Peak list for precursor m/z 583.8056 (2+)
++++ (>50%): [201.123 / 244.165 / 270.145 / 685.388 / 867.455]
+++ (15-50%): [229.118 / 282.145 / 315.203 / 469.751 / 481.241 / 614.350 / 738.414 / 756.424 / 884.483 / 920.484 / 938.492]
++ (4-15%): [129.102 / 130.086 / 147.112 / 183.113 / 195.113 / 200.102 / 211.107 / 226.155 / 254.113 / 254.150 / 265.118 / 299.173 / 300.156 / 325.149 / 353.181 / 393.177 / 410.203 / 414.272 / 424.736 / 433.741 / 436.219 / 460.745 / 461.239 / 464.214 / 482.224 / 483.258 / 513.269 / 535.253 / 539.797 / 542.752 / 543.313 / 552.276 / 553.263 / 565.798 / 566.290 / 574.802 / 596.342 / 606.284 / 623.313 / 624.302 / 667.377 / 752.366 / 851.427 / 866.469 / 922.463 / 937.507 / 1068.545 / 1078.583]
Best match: DLAQ[-17.0265]AAAEVAPK - 65%
Measured neutral mass: 1165.597 Da
Assignments:
147.112 y1
244.165 y2
315.203 y3
414.272 y4
543.313 y5
614.350 y6
685.388 y7
756.424 y8
867.455 y9
938.492 y10
469.751 y10^2+
229.118 b2
300.156 b3
482.224 b5
553.263 b6
624.302 b7
129.102 y1-18
130.086 y1-17
226.155 y2-18
596.342 y6-18
667.377 y7-18
738.414 y8-18
920.484 y10-18
460.745 y10-18^2+
461.239 y10-17^2+
211.107 b2-18
282.145 b3-18
393.177 b4-18
464.214 b5-18
535.253 b6-18
606.284 b7-18
201.123 a2
574.802 p-18^2+
254.113 int. AQ[-17.0265]A
325.149 int. AQ[-17.0265]AA

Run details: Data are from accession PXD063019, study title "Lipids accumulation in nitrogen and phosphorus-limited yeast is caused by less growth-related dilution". The study's record names Yarrowia lipolytica and Rhodotorula toruloides. Sample details: strain: IFO0880; material: cells; method: label-free data-dependent acquisition, Orbitrap Fusion Lumos. Digested with trypsin. Fragmentation = HCD.